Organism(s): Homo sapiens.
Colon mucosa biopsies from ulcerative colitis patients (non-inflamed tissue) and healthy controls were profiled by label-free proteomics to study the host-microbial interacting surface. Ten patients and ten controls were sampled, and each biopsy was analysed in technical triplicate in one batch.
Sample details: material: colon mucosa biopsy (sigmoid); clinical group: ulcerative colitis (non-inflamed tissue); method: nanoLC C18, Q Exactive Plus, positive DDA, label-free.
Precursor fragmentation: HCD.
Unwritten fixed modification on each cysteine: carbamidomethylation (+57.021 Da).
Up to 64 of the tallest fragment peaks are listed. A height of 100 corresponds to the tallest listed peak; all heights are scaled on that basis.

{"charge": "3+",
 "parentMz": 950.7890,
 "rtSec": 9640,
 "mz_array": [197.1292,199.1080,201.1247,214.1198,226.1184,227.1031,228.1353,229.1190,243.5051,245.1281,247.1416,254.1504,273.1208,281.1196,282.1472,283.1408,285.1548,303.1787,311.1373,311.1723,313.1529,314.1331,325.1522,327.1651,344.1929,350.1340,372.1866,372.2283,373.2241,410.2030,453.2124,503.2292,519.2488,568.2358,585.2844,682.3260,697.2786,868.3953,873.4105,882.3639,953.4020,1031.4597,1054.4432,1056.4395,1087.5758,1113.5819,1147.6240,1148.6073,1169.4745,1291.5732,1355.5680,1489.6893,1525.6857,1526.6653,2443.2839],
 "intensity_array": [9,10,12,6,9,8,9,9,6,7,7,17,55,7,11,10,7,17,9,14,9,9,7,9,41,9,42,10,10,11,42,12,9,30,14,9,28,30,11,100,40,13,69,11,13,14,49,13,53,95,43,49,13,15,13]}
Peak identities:
- y3, 453.21
- y4, 568.24
- y5, 697.28
- y7, 882.36
- y8, 953.40
- y9, 1054.44
- y10, 1169.47
- y11, 1355.57
- y13, 1525.69
- b3, 273.12
- b4, 372.19
- b5, 503.23
- y15-NH3++, 868.40
- a3, 245.13
- a4, 344.19
- int PV, 197.13
- int NV, 214.12
- int NL, 228.14
- int ANV, 285.15
- int PVN, 311.17
Top hit: SANVMVDGKPVNLGLWDTAGQEDYDR
Conf.: probable
Not ruled out: none
Formula: C122H188N34O43S | Calculated monoisotopic mass: 2849.3290 Da | Precursor mass error: +5.7 ppm | Share of listed intensity explained: 55%